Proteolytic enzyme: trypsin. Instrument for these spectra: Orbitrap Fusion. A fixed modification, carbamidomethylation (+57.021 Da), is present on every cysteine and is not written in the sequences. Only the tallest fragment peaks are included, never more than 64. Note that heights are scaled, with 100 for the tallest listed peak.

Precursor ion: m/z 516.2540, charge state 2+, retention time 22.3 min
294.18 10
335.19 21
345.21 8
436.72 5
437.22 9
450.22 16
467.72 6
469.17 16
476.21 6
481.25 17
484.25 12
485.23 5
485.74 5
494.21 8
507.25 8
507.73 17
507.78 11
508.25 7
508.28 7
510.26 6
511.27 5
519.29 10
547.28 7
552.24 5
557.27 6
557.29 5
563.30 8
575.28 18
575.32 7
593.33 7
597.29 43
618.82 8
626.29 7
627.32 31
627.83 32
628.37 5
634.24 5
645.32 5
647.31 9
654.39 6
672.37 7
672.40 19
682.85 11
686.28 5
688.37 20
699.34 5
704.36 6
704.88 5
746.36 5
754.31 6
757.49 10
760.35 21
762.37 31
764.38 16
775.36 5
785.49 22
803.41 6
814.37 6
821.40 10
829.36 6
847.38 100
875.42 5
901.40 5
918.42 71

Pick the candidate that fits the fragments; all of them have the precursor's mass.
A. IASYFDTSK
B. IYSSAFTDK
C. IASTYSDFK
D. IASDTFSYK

The peptide is IASYFDTSK (A). Match counts for b and y ions: 6 for A, 2 for B, 4 for C and 4 for D.

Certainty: 99%
Peak identities: 335.19 is y3, 450.22 is y4, 507.25 is precursor-18^2, 597.29 is y5, 760.35 is y6, 829.36 is y7-18, 847.38 is y7, 918.42 is y8